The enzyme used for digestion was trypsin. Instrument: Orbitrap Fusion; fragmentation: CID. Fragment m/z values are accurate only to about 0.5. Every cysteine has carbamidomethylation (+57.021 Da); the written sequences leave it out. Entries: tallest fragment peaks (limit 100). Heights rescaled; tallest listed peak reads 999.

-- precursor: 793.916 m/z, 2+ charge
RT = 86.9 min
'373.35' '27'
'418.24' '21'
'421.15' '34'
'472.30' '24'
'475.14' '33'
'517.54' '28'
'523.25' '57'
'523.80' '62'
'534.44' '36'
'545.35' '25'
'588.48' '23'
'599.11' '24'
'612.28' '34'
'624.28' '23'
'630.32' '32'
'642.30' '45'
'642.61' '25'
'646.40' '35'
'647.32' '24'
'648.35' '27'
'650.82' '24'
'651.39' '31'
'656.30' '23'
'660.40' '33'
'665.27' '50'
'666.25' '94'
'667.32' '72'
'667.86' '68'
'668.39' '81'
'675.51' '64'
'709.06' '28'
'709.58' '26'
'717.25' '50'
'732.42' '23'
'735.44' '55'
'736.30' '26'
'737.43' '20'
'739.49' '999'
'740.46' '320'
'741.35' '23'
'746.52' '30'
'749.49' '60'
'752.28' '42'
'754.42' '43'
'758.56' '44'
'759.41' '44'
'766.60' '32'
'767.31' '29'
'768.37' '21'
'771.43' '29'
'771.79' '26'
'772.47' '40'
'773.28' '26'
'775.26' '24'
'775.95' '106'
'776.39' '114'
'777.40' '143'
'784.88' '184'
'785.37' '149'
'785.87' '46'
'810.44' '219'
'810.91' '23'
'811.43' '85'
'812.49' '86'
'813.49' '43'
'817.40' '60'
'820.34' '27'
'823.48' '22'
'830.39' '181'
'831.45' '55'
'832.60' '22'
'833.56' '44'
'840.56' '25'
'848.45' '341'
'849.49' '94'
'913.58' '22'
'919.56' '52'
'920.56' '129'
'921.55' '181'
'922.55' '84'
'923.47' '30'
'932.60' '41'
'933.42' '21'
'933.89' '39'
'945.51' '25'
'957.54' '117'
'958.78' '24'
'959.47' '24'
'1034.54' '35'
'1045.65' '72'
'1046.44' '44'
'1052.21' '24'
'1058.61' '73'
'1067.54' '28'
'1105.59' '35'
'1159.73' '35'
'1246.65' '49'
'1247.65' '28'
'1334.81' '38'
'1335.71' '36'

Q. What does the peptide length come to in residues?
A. 15 residues in total.

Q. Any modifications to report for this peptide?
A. No.

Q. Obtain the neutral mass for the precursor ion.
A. 1585.817 Da, calculated as (m/z − 1.00728) × 2.

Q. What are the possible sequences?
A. VAGISTTFAPPPLCR [99%]

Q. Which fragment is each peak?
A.
545.35 y4+
612.28 b7-H2O+
630.32 b7+
642.30 y5+
739.49 y6+
740.46 y6+ isotope
777.40 b8+
784.88 parent-H2O++
810.44 y7+
830.39 b9-H2O+
831.45 b9-H2O+ isotope
848.45 b9+
849.49 b9+ isotope
945.51 b10+
957.54 y8+
1058.61 y9+
1246.65 y11+
1247.65 y11+ isotope

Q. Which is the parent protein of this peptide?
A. Amidohydrolase-related domain-containing protein (AB1Y20_002979, A0AB34JD75), residues 529 to 543.